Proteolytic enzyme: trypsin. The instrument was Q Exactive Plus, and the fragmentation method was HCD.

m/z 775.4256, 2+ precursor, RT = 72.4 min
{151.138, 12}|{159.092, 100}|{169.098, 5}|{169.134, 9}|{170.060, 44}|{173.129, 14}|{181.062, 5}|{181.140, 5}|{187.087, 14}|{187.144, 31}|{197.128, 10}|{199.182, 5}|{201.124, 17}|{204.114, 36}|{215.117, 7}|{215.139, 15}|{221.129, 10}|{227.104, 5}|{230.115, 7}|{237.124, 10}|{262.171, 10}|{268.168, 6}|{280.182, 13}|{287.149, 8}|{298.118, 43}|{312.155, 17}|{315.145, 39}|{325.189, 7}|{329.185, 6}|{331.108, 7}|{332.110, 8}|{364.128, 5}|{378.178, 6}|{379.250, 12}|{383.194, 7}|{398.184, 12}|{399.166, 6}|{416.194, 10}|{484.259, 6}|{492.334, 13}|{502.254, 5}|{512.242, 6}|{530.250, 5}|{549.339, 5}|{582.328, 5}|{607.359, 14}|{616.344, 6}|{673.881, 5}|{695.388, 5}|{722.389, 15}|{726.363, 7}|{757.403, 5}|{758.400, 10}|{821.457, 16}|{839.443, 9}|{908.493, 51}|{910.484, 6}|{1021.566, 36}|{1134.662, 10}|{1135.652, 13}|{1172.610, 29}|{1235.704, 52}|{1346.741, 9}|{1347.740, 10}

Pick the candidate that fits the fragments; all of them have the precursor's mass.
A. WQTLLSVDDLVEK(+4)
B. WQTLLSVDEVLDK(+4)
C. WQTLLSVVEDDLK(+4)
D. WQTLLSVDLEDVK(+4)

A; WQTLLSVDDLVEK(+4). b and y ions matched: 13 for A, 11 for B, 10 for C and 10 for D.

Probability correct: 99%
Peak assignments: y1 at 151.14; Imm-W at 159.09; internal LS-28 at 173.13; internal TL-28 at 187.14; internal TL-18 at 197.13; internal LS at 201.12; internal TL at 215.14; internal QT at 230.12; y2-18 at 262.17; y2 at 280.18; a2 at 287.15; b2-17 at 298.12; b2 at 315.15; y3 at 379.25; b3-18 at 398.18; b3-17 at 399.17; b3 at 416.19; y4 at 492.33; y5 at 607.36; y6 at 722.39; y7 at 821.46; y8 at 908.49; y9 at 1021.57; y10 at 1134.66; y11 at 1235.70; y12-17 at 1346.74; y12-17 M+1 at 1347.74